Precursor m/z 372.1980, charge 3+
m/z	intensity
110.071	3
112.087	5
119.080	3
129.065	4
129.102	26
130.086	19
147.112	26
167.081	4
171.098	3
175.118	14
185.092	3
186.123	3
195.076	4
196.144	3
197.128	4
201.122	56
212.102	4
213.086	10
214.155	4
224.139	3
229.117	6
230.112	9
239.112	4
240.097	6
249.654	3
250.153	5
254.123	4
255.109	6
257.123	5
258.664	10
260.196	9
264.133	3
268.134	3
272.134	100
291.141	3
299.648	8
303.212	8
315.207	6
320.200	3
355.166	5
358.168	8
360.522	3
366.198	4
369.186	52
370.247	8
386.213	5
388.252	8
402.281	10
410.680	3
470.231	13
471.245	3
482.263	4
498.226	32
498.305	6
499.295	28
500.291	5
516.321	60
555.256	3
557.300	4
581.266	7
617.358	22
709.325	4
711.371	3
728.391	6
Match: RDPETQQIK
Confidence: 0.99
Modified residues: none; Elemental formula: C46H79N15O17; Theoretical neutral mass: 1113.5778 Da; Backbone bonds with an ion: 7 of 8; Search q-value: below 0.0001; Precursor neutral mass: 1113.572 Da
Fragment assignments: y1 = 147.112 | y2 = 260.196 | y3 = 388.252 | y4^2 = 258.664 | y5 = 617.358 | b2 = 272.134 | b3 = 369.186 | b4 = 498.226 | y1-H2O = 129.102 | y1-NH3 = 130.086 | y6-H2O = 728.391 | b2-H2O = 254.123 | b2-NH3 = 255.109 | b5-H2O = 581.266 | b5-H2O^2 = 291.141 | b6-H2O = 709.325 | b6-H2O^2 = 355.166 | a4 = 470.231 | parent-H2O^3 = 366.198 | DP-CO internal = 185.092 | TQ-H2O internal = 212.102 | DP internal = 213.086 | TQ internal = 230.112 | QQ internal = 257.123 | TQQ internal = 358.168 | immonium R-NH3 = 112.087

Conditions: Digestion protease: trypsin. Instrument: Orbitrap Exploris 480, HCD.